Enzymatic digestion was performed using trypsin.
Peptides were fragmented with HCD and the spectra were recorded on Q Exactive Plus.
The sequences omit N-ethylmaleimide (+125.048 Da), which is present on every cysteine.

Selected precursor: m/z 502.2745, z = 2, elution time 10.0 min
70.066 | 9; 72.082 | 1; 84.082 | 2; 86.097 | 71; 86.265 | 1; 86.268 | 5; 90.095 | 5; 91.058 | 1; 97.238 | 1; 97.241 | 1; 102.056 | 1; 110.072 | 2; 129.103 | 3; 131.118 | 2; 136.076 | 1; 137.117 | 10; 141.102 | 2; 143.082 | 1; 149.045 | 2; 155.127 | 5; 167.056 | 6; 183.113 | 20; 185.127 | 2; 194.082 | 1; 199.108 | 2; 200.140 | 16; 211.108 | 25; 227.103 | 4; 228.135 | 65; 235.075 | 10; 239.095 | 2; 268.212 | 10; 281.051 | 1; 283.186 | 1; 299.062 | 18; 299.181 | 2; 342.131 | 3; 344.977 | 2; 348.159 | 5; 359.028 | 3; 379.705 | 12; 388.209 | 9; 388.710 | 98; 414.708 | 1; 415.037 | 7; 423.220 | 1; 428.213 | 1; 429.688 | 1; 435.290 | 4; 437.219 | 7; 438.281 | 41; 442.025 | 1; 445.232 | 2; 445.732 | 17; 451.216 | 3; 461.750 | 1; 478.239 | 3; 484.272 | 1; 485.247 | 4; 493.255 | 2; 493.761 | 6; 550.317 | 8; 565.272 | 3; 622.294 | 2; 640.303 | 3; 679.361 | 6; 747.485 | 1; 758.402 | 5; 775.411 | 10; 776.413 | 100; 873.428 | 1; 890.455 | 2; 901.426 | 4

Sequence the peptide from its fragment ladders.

From precursor m/z 502.2745 and charge 2+, the neutral mass comes to 1002.534 Da.

We read the y series from the C-terminus, starting from water plus a proton (19.018):
y1 155.127: +136.109 = K(+8.01)
y3 299.181: +144.054 = perhaps G + S (order unknown)
y4 435.290: +136.109 = K(+8.01)
y5 550.317: +115.027 = D
y6 679.361: +129.044 = E
y7 776.413: +97.052 = P
y8 890.455: +114.042 = N
Final y -> MH+: 113.09 = L/I

What the steps support is LNPEDK[Label:13C(6)15N(2)][144.054]K[Label:13C(6)15N(2)]; they leave the rest open. Mass does not tell L from I, so L stands for either.

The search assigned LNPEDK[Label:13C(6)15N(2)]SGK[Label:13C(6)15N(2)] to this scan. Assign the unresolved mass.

The gap of 144.054 is SG, calculated 144.053.
Whole peptide: calculated 1002.532 Da, measured 1002.534.

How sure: 99%
Fragment ions:
70.066 → imm. P
86.097 → imm. L/I
102.056 → imm. E
137.117 → y1-H2O
155.127 → y1
199.108 → PE-CO internal
200.140 → a2
211.108 → b2-NH3
227.103 → PE internal
228.135 → b2
299.181 → y3
342.131 → PED internal
379.705 → y7-H2O(2+)
388.710 → y7(2+)
435.290 → y4
437.219 → y8-NH3(2+)
445.732 → y8(2+)
478.239 → PEDK[Label:13C(6)15N(2)] internal
493.761 → prec-NH3(2+)
550.317 → y5
565.272 → PEDK[Label:13C(6)15N(2)]S internal
622.294 → PEDK[Label:13C(6)15N(2)]SG internal
679.361 → y6
758.402 → y7-H2O
776.413 → y7
873.428 → y8-NH3
890.455 → y8